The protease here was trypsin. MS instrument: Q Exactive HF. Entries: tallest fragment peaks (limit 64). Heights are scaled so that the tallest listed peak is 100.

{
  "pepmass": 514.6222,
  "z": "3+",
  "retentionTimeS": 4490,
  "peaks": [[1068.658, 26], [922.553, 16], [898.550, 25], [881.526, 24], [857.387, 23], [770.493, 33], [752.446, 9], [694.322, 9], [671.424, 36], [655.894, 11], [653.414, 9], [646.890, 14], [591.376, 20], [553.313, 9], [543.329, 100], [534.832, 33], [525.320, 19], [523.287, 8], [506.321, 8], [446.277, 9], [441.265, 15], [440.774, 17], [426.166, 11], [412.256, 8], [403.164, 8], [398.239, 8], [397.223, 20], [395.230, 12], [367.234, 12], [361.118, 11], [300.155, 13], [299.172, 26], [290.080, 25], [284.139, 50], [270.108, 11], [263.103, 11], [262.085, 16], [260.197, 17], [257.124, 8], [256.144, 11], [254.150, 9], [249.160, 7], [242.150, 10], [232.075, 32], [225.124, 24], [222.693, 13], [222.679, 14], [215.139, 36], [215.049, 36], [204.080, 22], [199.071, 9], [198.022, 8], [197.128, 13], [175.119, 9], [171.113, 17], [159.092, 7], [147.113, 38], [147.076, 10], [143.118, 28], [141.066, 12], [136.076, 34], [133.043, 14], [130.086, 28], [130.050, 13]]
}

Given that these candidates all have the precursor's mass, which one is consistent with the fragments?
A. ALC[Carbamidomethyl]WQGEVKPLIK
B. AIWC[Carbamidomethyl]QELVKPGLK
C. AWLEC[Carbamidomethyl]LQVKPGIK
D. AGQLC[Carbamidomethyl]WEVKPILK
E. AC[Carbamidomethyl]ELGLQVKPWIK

(E)
Matching b and y ions: 3 for A, 3 for B, 2 for C, 3 for D and 14 for E.

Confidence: 99%
Peak annotations:
y1-NH3: 130.086
immonium C(cam): 133.043
int(LG-CO): 143.118
y1: 147.113
immonium W: 159.092
int(LG): 171.113
a2: 204.080
b2: 232.075
int(LQ): 242.150
int(PW-CO): 256.144
y2: 260.197
int(C[Carbamidomethyl]E-CO): 262.085
int(PW): 284.139
int(C[Carbamidomethyl]E): 290.080
int(GLQ): 299.172
int(ELG): 300.155
b3: 361.118
int(PWI): 397.223
int(GLQV): 398.239
int(C[Carbamidomethyl]EL): 403.164
int(LGLQ): 412.256
y7-NH3++: 441.265
y3: 446.277
y8++: 506.321
y4-H2O: 525.320
y9++: 534.832
y4: 543.329
y10++: 591.376
y11-H2O++: 646.890
y11++: 655.894
y5: 671.424
y6: 770.493
y7-NH3: 881.526
y7: 898.550
y9: 1068.658